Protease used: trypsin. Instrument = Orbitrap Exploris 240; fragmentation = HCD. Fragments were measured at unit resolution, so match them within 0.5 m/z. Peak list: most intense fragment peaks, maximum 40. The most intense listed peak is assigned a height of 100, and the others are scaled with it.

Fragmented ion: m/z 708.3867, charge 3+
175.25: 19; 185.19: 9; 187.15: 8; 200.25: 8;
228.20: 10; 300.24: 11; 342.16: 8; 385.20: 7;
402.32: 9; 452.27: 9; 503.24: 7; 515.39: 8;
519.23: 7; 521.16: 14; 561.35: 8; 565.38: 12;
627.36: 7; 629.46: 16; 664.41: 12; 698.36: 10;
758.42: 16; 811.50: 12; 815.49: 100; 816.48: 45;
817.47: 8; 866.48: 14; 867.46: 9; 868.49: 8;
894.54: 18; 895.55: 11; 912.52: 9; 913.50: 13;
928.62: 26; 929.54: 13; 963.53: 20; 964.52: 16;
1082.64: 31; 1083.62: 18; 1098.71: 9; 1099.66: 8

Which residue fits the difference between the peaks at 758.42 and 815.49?
The two peaks differ by 57.07; this matches glycine (G), residue mass 57.02.

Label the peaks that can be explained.
175.25 y1
402.32 y3
515.39 y4
627.36 b6
629.46 y5
698.36 b7
758.42 y6
811.50 b8
815.49 y7
816.48 y7 iso1
894.54 b9-H2O
895.55 b9-H2O iso1
912.52 b9
928.62 y8
929.54 y8 iso1
1082.64 b11
1083.62 b11 iso1
1098.71 y10
1099.66 y10 iso1

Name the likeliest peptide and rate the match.
SLSDHSALTIGLIGENINIR, 99%

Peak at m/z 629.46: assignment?
m/z 629.46: y5, the last 5 residues (NINIR), charge 1+.

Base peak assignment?
Peak m/z 815.49 -> y7: the last 7 residues (GENINIR), charge 1+.

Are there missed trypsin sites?
Zero missed sites.

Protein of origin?
Elongation factor Ts, mitochondrial (408352, A0A7M7GU89), residues 153 to 172.